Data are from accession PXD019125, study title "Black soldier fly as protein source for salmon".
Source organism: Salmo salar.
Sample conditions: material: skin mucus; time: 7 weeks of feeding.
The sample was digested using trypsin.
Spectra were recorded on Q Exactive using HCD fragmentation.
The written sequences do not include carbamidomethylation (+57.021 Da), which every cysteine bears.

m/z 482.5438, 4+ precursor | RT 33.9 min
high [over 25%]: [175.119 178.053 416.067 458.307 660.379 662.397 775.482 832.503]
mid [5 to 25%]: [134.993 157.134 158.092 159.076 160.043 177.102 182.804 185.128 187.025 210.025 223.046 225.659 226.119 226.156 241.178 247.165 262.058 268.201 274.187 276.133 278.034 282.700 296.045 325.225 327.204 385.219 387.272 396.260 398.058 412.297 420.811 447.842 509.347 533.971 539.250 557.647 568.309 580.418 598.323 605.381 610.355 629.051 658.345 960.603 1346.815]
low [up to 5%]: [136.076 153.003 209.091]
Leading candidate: PKVALVTGSNKGIGFAIVR
How sure: near certain
Modifications: none | Molecular formula: C88H151N25O23 | Monoisotopic mass: 1926.1415 Da | Precursor error: +2.4 ppm | Matched intensity: 52% | Backbone bonds with an ion: 14 of 18 | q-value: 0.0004
Peak assignments:
ion	m/z
y8	832.50
y6	662.40
y4	458.31
y1	175.12
y7	775.48
y13++	660.38
y3	387.27
y9	960.60
b5	509.35
y2	274.19
b3	325.23
y5	605.38
internal TG	159.08
internal AL-CO	157.13
b4	396.26
internal GFA	276.13
b2	226.16
y1-NH3	158.09
internal AL	185.13